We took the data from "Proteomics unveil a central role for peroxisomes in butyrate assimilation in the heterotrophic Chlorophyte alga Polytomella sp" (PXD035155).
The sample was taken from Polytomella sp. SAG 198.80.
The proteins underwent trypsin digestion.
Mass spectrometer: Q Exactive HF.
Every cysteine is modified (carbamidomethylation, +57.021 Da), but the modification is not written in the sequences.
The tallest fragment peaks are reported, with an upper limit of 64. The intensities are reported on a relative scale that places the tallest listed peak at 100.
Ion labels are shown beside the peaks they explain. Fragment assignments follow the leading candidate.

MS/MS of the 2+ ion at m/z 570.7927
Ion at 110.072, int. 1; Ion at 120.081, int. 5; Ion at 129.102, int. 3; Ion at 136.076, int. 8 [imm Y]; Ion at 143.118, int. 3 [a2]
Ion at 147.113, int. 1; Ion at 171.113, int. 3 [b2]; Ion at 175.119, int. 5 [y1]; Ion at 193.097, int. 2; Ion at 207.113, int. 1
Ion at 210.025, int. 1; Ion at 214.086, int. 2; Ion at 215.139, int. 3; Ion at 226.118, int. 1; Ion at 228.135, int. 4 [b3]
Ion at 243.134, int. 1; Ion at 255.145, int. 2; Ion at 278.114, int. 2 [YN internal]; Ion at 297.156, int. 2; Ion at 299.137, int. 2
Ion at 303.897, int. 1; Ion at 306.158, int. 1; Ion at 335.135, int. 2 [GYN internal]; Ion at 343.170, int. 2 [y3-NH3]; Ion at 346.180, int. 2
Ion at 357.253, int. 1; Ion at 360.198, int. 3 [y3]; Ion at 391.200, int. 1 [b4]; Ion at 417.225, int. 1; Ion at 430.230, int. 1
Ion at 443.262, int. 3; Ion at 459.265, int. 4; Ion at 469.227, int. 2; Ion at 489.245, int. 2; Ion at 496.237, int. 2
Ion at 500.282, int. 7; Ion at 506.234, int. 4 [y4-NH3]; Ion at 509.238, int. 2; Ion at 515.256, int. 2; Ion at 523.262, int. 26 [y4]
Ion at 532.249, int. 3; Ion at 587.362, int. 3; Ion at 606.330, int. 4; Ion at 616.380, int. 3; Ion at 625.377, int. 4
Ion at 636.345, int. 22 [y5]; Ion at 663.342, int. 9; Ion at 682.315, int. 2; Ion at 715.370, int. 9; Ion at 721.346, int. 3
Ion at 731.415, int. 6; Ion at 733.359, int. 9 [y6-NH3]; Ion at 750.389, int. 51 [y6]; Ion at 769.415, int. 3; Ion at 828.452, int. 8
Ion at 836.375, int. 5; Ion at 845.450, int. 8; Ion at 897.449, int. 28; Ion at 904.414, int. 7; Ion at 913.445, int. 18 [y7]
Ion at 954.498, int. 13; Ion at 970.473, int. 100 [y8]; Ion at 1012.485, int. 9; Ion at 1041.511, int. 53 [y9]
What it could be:
- VAGYNLYNAR (secure, 99%)
Chemical formula: C51H77N15O15
Theoretical neutral mass: 1139.5724 Da
Precursor mass error: -1.3 ppm
Matched intensity: 63%
Backbone bonds with an ion: 8 of 9
From protein: leucine--tRNA ligase (PPAR00522_LOCUS6220, A0A7S0UUZ6)
Neutral mass: 1139.571 Da
Residues the ladder does not order: N8-A9